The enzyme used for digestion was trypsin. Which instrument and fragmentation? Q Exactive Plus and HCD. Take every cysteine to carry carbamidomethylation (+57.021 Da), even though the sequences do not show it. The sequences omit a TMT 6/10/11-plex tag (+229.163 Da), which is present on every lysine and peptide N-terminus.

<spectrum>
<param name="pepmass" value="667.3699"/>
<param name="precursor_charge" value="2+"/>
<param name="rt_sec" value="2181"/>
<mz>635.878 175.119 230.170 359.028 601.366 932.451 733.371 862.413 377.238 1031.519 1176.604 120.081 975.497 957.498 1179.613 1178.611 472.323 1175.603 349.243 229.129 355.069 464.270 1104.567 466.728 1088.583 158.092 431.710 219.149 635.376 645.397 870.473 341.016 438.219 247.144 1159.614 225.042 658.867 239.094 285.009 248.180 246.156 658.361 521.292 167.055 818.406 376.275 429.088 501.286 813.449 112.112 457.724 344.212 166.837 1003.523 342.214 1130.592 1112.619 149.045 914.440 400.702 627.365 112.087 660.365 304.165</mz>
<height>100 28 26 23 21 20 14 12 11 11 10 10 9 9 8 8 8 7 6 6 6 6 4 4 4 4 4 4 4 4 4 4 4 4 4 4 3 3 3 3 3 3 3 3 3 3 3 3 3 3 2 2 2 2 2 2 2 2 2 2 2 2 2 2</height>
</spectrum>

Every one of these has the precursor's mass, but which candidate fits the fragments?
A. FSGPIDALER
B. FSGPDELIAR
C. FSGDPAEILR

Best fit: B

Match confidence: very strong, 99%
Annotated peaks: y1 175.12, y2 246.16, y4 472.32, y5 601.37, y7 813.45, y8 870.47, y9 957.50, b1 377.24, b2 464.27, b3 521.29, b5 733.37, b6 862.41, b7 975.50, b8 1088.58, b9 1159.61, y1-NH3 158.09, y2-NH3 229.13, y3-NH3 342.21, a1 349.24, precursor-H2O++ 658.36, imm(R-NH3) 112.09, imm(F) 120.08, tag ion 230.17, precursor-H2O++ 13C 658.87